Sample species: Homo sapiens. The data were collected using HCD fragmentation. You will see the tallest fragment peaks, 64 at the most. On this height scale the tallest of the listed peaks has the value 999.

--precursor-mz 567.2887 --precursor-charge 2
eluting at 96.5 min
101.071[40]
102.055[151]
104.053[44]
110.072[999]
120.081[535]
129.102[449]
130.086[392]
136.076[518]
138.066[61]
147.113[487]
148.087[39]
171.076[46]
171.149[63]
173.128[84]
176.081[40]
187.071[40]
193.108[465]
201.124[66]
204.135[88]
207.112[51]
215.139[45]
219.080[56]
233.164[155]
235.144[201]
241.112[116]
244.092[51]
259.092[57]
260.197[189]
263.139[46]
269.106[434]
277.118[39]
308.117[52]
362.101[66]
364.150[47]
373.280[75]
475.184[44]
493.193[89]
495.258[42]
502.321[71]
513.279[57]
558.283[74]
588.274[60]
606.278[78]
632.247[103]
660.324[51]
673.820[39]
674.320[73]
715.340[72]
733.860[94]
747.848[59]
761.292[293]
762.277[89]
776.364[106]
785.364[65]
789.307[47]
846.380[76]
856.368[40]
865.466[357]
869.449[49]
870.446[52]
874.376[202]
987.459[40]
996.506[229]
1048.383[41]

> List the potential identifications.
1) HMSFEELLK	high

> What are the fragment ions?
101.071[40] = n/a
102.055[151] = immonium E
104.053[44] = immonium M
110.072[999] = immonium H
120.081[535] = immonium F
129.102[449] = y1-H2O
130.086[392] = y1-NH3
136.076[518] = n/a
138.066[61] = n/a
147.113[487] = y1
148.087[39] = n/a
171.076[46] = n/a
171.149[63] = n/a
173.128[84] = n/a
176.081[40] = n/a
187.071[40] = n/a
193.108[465] = n/a
201.124[66] = n/a
204.135[88] = n/a
207.112[51] = n/a
215.139[45] = n/a
219.080[56] = internal MS
233.164[155] = n/a
235.144[201] = n/a
241.112[116] = a2
244.092[51] = n/a
259.092[57] = internal EE
260.197[189] = y2
263.139[46] = n/a
269.106[434] = b2
277.118[39] = internal FE
308.117[52] = n/a
362.101[66] = n/a
364.150[47] = internal SFE
373.280[75] = y3
475.184[44] = n/a
493.193[89] = internal SFEE
495.258[42] = n/a
502.321[71] = y4
513.279[57] = n/a
558.283[74] = parent-H2O^2+
588.274[60] = n/a
606.278[78] = n/a
632.247[103] = b5
660.324[51] = n/a
673.820[39] = n/a
674.320[73] = n/a
715.340[72] = n/a
733.860[94] = n/a
747.848[59] = n/a
761.292[293] = b6
762.277[89] = n/a
776.364[106] = n/a
785.364[65] = n/a
789.307[47] = n/a
846.380[76] = a7
856.368[40] = b7-H2O
865.466[357] = y7
869.449[49] = n/a
870.446[52] = n/a
874.376[202] = b7
987.459[40] = b8
996.506[229] = y8
1048.383[41] = n/a

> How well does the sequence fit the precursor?
The calculated m/z comes out at 567.2866, for an error of +3.7 ppm.